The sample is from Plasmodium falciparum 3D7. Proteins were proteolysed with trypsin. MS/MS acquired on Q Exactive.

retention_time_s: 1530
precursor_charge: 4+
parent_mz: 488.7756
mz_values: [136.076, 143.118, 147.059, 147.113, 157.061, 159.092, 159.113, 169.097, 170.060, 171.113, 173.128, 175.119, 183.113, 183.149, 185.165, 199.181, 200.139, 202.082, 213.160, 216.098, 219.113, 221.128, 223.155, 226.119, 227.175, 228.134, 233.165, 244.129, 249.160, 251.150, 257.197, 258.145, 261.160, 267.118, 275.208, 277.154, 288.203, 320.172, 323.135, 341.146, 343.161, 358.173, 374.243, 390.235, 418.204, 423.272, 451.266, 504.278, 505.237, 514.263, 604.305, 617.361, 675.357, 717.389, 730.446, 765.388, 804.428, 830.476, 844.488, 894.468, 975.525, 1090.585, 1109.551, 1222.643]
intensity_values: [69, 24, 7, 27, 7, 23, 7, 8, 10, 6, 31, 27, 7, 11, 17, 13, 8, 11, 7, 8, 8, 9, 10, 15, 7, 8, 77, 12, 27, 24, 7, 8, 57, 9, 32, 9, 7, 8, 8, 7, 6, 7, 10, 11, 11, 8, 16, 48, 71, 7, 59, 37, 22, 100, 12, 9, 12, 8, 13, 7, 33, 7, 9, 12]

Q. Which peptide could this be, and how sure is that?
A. ISLHLKEDATNLLNDKK, probability 0.99

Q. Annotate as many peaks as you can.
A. 504.278 y4, 617.361 y5, 275.208 y2, 173.128 a2, 147.113 y1, 451.266 b4, 844.488 y7, 244.129 y4-NH3++, 1222.643 b11, 730.446 y6, 390.235 y3, 423.272 a4, 1090.585 b10-H2O, 183.113 b2-H2O, 257.197 y2-H2O, 358.173 int NDK, 343.161 int LND
Likely interfering peptide: FLLVSAGDR (2+), giving 175.119 y1, 261.160 b2, 374.243 b3, 418.204 y4, 505.237 y5, 604.305 y6, 717.389 y7, 830.476 y8